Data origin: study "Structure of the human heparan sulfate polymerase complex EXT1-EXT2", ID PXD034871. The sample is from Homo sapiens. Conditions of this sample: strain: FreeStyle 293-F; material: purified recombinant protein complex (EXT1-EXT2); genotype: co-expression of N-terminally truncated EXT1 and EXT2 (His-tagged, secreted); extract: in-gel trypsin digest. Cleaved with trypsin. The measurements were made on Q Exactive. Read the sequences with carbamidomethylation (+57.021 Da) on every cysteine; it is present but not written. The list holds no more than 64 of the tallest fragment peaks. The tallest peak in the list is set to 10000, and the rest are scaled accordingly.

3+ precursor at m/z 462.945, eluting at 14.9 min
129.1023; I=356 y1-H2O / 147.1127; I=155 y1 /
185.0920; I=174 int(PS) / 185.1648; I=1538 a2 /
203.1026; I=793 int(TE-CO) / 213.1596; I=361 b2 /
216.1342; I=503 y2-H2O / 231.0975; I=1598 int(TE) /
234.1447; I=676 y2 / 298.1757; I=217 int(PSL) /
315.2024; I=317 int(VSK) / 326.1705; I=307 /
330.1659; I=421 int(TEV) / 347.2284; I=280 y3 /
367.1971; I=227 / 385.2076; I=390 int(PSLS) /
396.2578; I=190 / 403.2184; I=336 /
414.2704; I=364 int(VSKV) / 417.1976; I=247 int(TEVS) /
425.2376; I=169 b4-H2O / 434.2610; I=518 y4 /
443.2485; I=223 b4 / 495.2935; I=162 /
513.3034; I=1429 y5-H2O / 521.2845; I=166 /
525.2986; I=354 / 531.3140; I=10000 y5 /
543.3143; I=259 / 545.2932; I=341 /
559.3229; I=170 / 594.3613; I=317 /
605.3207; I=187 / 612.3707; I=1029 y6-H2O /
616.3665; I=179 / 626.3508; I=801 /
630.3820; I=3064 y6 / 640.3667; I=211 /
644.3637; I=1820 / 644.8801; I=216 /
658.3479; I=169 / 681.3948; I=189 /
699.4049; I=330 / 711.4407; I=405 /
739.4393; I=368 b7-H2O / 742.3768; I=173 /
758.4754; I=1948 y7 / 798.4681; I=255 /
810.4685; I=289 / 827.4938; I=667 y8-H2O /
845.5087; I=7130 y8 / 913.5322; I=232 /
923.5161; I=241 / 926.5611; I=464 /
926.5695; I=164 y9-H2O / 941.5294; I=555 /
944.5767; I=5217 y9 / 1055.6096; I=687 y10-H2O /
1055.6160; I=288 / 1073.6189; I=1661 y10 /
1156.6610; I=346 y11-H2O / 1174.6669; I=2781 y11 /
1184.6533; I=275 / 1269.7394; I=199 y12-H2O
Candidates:
- VITEVSKVPSLSK 99%
Elemental formula: C62H111N15O20; Monoisotopic mass: 1385.8130 Da; Intensity explained: 82%; Backbone bonds with an ion: 11 of 12; Protein match: Exostosin-2 (EXT2, Q93063); Stretches of unproven order: V1-I2